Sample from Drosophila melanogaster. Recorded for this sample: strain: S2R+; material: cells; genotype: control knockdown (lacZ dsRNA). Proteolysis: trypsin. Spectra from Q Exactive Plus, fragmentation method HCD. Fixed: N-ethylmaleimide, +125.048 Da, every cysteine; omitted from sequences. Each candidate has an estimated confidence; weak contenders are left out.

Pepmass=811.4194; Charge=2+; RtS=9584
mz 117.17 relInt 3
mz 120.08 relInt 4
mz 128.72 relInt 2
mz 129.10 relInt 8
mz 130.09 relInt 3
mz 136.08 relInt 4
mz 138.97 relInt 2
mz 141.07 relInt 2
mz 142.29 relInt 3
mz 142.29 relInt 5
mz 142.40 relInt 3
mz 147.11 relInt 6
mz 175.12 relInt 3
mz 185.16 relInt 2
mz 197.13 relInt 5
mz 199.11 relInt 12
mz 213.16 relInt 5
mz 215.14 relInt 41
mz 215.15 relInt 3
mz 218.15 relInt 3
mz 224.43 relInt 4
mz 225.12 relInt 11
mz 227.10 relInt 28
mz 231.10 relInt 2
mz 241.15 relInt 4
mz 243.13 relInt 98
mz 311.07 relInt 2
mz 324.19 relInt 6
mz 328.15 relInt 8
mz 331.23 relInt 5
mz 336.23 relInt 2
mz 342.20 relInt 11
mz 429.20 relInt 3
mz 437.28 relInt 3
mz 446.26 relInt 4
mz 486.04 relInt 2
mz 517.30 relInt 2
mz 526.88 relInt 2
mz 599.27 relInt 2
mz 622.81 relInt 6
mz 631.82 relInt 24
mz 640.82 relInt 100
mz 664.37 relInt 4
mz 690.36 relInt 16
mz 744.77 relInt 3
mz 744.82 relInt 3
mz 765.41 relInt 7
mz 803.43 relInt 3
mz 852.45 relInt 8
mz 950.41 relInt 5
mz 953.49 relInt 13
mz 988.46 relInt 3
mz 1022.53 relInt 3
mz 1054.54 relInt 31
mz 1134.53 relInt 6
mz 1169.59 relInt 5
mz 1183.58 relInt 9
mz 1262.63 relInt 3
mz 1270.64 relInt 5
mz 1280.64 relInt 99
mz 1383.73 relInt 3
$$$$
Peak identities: y1 +K = 147.11 | y2 +A = 218.15 | y3 +L = 331.23 | y4 +D = 446.26 | y5 +A = 517.30 | y6 +F = 664.37 | y7 +T = 765.41 | y8 +S = 852.45 | y9 +T = 953.49 | y10 +T = 1054.54 | y11 +E = 1183.58 | y12 +P = 1280.64 | y12++ = 640.82 | y13++ +V = 690.36 | b2 +EL = 243.13 | b3 +V = 342.20 | y1-H2O = 129.10 | y1-NH3 = 130.09 | y12-H2O = 1262.63 | y12-H2O++ = 631.82 | b2-H2O = 225.12 | b3-H2O = 324.19 | a2 = 215.14 | internal LV-CO = 185.16 | internal VP = 197.13 | internal PE-CO = 199.11 | internal LV = 213.16 | internal PE = 227.10 | internal ET = 231.10 | internal PET = 328.15 | internal PETT = 429.20 | Imm-F = 120.08
Leading candidate: ELVPETTSTFADLAK (0.99)
PTMs: none
Calculated monoisotopic mass: 1620.8247 Da
Error: -0.3 ppm
Bonds covered: 13 of 14
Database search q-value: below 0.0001
Protein match: E3 SUMO-protein ligase RanBP2 (Nup358, A0A0B4K7J2)
Position in protein: 2457-2471
Protein's organism: Drosophila melanogaster
Order taken from the database: E1-L2